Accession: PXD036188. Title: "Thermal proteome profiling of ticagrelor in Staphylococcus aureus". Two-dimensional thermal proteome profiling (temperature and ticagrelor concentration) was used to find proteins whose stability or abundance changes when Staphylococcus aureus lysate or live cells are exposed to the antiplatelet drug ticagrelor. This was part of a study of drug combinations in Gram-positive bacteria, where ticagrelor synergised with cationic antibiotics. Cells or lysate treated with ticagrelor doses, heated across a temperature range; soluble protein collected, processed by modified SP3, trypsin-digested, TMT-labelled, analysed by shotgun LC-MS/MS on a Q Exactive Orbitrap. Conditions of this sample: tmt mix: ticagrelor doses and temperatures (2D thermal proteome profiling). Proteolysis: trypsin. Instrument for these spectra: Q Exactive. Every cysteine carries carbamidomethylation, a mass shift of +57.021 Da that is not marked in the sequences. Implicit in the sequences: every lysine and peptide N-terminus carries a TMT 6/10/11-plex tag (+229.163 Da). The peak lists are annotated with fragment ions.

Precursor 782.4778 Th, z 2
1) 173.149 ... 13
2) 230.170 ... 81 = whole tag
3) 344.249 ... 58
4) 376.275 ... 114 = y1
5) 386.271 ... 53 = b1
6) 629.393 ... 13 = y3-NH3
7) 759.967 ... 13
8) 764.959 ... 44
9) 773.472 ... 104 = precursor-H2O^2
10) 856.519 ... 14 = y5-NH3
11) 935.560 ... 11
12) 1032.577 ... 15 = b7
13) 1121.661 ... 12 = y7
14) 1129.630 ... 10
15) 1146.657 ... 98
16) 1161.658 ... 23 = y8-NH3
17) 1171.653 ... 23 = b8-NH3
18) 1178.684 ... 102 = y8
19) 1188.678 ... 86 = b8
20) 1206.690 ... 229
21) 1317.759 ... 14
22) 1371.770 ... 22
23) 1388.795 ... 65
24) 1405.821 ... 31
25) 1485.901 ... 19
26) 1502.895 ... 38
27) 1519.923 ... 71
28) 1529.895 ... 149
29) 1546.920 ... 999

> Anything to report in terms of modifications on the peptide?
No, none to report.

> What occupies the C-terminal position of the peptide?
Lysine, K.

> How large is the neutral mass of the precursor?
M = (m/z − 1.00728) × 2 = 1562.941 Da.

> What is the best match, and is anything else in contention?
#1 RGFTNINRK (almost certain)

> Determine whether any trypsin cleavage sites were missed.
2, on the C-terminal side of R1 and R8.

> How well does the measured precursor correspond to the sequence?
The m/z calculates to 782.4778, so the error is 0.0 ppm.

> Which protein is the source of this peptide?
Large ribosomal subunit protein uL15 (rplO, P0A0F5), residues 64 to 72.